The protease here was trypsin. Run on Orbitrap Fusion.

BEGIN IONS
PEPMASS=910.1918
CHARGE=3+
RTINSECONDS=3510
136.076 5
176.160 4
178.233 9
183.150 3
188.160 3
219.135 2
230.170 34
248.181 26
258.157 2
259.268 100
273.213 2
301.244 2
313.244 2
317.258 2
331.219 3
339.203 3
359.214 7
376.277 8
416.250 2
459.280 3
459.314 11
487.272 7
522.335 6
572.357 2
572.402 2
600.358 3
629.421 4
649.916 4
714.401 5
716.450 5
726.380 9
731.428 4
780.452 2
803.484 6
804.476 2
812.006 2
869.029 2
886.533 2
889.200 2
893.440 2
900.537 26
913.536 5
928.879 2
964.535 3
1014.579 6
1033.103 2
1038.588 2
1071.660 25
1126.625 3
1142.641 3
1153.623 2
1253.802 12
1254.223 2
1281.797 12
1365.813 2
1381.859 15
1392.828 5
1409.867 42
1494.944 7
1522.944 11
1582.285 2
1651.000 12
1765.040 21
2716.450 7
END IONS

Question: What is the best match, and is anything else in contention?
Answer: [TMT6plex]-EQLNK[TMT6plex]PLQIQNPSSGIM[Oxidation]K[TMT6plex], 99%

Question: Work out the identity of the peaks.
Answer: b8 = 1409.867 | whole tag = 230.170 | y7-CH4SO = 900.537 | b5 = 1071.660 | b11 = 1765.040 | a8 = 1381.859 | a7 = 1253.802 | b7 = 1281.797 | b10 = 1651.000 | y2-CH4SO = 459.314 | b9 = 1522.944 | y1 = 376.277 | a9 = 1494.944 | b2 = 487.272 | b1 = 359.214 | y6-CH4SO = 803.484 | y8-CH4SO = 1014.579 | b4 = 714.401 | y5-CH4SO = 716.450 | b8-NH3 = 1392.828 | y4-CH4SO = 629.421 | a1 = 331.219 | b3 = 600.358 | internal PLQ = 339.203 | a2 = 459.280 | y9-CH4SO = 1142.641 | y7 = 964.535 | y5 = 780.452 | b15-NH3^2+ = 1038.588 | y3-CH4SO = 572.402 | a3 = 572.357

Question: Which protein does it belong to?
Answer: Protein DinB (dinB, Q02886), residues 106 to 123.

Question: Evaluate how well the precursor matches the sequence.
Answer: -1.0 ppm, based on a calculated m/z of 910.1927.

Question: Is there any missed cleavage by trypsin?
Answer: Missed cleavages: none.